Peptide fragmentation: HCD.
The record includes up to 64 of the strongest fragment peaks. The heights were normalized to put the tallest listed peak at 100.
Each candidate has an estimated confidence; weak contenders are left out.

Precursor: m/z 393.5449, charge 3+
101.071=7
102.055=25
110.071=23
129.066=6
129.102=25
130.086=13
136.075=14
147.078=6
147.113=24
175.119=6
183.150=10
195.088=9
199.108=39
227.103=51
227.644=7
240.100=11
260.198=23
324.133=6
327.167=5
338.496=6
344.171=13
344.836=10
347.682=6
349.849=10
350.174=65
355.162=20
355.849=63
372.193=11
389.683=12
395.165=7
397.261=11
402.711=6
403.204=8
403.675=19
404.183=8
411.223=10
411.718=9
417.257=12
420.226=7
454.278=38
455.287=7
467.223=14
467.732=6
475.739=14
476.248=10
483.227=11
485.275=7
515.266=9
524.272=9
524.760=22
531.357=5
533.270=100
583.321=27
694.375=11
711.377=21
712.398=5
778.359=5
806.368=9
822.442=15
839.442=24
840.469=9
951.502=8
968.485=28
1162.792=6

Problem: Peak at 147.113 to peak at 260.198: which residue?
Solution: With a residue mass of 113.084, leucine or isoleucine (L/I) matches the gap of 113.085.

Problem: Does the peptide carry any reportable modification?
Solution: No modification to report.

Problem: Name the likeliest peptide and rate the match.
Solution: LPEQQEGHLK
Confidence in the match: 0.99

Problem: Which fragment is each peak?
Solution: 147.113 y_1, 260.198 y_2, 397.261 y_3, 454.278 y_4, 227.644 y_4++, 583.321 y_5, 711.377 y_6, 839.442 y_7, 420.226 y_7++, 968.485 y_8, 533.270 y_9++, 355.849 y_9+++, 129.102 y_1-H2O, 130.086 y_1-NH3, 347.682 y_6-NH3++, 411.223 y_7-H2O++, 475.739 y_8-H2O++, 524.272 y_9-H2O++, 524.760 y_9-NH3++, 183.150 a_2, 324.133 int EGH, 355.162 int PEQ, 101.071 immonium Q, 102.055 immonium E, 110.071 immonium H